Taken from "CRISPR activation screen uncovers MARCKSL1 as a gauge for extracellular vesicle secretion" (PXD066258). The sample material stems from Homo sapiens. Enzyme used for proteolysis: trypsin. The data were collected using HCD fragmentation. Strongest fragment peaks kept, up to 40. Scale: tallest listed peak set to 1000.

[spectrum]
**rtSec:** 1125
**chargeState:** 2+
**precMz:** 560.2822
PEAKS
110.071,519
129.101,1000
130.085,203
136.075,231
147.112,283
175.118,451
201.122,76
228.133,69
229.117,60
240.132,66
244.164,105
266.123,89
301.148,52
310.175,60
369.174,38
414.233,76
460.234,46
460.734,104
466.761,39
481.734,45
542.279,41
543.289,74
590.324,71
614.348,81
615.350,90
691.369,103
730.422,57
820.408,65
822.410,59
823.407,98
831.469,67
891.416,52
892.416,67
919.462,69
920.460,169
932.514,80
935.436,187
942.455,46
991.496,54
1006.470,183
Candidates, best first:
1. IADETSINTR, probability 0.99
Formula: C45H78N14O19
Precursor mass error: -6.2 ppm
Intensity explained: 20%
Protein match: Coiled-coil domain-containing protein R3HCC1L (R3HCC1L, Q7Z5L2)
Species: Homo sapiens
Residues the ladder does not order: S6-T9
Assigned peaks: 175.12: y1; 590.32: y5; 691.37: y6; 820.41: y7; 935.44: y8; 1006.47: y9